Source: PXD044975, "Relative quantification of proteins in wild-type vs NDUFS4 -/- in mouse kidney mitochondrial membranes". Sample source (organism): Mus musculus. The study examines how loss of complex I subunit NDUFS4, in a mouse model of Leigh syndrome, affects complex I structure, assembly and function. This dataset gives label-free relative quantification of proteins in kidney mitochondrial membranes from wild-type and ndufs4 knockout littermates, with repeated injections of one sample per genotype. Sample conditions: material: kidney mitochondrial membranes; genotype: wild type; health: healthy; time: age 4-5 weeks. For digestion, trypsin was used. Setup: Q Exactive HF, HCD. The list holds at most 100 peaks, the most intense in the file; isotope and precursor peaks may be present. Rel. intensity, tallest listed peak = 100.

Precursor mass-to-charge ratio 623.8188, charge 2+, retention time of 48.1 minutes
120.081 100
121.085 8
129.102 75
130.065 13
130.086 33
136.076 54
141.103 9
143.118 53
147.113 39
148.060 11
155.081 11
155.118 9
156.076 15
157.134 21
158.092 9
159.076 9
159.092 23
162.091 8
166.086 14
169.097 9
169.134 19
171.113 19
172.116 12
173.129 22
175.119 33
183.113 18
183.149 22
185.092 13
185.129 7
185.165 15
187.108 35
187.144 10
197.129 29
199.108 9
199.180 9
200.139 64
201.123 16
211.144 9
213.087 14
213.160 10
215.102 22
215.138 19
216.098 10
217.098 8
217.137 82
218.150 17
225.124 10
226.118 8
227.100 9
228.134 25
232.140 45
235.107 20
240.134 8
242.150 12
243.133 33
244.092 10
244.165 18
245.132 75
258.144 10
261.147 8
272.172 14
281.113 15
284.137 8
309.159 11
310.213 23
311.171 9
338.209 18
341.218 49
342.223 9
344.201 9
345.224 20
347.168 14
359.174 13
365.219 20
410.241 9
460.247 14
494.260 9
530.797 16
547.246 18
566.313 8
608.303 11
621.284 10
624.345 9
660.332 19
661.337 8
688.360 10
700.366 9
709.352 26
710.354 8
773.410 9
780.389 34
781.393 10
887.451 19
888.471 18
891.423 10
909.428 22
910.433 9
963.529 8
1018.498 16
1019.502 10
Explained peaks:
147.113	y1 +K
218.150	y2 +A
365.219	y3 +F
494.260	y4 +E
608.303	y5 +N
709.352	y6 +T
780.389	y7 +A
909.428	y8 +E
225.124	b2 +[-17.0265]-QL
338.209	b3 +I
129.102	y1-H2O
130.086	y1-NH3
200.139	y2-H2O
201.123	y2-NH3
891.423	y8-H2O
197.129	a2
310.213	a3
120.081	immonium F
121.085	immonium F iso1
710.354	y6 iso1
781.393	y7 iso1
910.433	y8 iso1
Peptide candidates:
#1 [-17.0265]-QLIEATNEFAK, 99%
Monoisotopic mass: 1245.6241 Da; Mass error: -0.9 ppm; Matched intensity: 30%; Taxon: Mus musculus; Residues whose order the peaks leave open: Q1-L2